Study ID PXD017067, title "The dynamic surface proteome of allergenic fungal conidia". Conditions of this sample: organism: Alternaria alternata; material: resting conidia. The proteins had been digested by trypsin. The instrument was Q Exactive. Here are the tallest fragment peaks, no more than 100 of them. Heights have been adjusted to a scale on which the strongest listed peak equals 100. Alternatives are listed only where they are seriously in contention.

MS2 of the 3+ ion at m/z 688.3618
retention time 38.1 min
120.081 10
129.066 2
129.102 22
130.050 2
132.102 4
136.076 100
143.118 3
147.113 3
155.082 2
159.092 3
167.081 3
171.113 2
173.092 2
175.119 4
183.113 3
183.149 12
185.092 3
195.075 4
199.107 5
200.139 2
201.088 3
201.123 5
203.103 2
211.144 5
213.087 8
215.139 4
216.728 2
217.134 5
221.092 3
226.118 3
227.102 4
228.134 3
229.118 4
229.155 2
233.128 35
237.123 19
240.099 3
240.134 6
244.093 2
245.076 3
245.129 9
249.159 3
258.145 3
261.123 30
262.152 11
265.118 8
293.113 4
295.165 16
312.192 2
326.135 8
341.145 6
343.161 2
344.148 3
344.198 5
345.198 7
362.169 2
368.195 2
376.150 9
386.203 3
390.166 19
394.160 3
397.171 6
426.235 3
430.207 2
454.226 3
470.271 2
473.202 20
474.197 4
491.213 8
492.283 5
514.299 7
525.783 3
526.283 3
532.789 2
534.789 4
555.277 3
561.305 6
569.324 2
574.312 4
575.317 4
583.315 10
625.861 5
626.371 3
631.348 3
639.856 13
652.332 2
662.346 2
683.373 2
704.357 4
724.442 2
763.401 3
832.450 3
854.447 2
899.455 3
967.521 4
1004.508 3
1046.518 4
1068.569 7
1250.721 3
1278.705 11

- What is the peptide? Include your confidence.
  KEQKPENITPIPYETYI (confidence 99%)

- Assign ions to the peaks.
  132.102 (y1+), 136.076 (immonium Y), 185.092 (b3-NH3++), 240.134 (b2-H2O+), 258.145 (b2+), 295.165 (y2+), 312.192 (internal ITP), 341.145 (internal PEN), 368.195 (b3-H2O+), 376.150 (internal YET-H2O), 386.203 (b3+), 390.166 (internal PYE), 394.160 (internal YET), 426.235 (internal NITP), 454.226 (internal PENI), 491.213 (internal PYET), 514.299 (b4+), 525.783 (b9-H2O++), 526.283 (b9-H2O++ iso1), 534.789 (b9++), 555.277 (internal PENIT), 574.312 (b10-H2O++), 583.315 (b10++), 631.348 (b11-NH3++), 639.856 (b11++), 652.332 (internal PENITP), 967.521 (b8+), 1068.569 (b9+), 1278.705 (b11+)